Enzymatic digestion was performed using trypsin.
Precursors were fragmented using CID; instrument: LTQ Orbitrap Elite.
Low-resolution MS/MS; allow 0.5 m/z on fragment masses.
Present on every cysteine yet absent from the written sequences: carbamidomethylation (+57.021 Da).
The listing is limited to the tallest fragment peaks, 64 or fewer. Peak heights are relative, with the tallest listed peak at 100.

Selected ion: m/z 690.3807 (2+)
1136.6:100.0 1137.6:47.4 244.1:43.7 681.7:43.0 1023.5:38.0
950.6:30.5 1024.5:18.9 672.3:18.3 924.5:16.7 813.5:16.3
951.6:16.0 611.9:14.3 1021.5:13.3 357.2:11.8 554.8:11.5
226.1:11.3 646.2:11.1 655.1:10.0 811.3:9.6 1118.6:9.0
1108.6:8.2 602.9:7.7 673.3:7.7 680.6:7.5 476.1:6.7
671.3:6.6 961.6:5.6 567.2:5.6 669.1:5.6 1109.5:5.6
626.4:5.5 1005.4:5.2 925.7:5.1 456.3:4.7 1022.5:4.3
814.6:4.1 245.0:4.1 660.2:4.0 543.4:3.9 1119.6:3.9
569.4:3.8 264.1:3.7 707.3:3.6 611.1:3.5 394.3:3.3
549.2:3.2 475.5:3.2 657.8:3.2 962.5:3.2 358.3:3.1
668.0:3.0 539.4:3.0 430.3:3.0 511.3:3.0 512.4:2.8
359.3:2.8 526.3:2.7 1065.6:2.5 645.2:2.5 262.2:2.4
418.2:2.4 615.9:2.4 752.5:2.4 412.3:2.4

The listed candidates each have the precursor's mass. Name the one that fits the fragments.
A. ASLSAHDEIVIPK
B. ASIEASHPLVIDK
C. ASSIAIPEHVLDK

A
Matched b and y fragment ions: 21 for A, 7 for B and 12 for C.

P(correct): 0.99
Ion assignments: y2-H2O = 226.1 | y2 or a3 = 244.1 | y3 = 357.2 | y3 M+1 = 358.3 | b5-H2O = 412.3 | b5 = 430.3 | y4 = 456.3 | y9²⁺ = 511.3 | b6-H2O = 549.2 | y10²⁺ = 554.8 | b6 = 567.2 | y5 = 569.4 | y12²⁺ = 655.1 | prec-H2O²⁺ = 681.7 | b8 = 811.3 | y7 = 813.5 | y7 M+1 = 814.6 | b9 = 924.5 | y8 = 950.6 | y8 M+1 = 951.6 | b10-H2O = 1005.4 | y9 = 1021.5 | y9 M+1 = 1022.5 | b10 = 1023.5 | b10 M+1 = 1024.5 | y10 = 1108.6 | y10 M+1 = 1109.5 | b11-H2O = 1118.6 | b11-H2O M+1 = 1119.6 | b11 = 1136.6 | b11 M+1 = 1137.6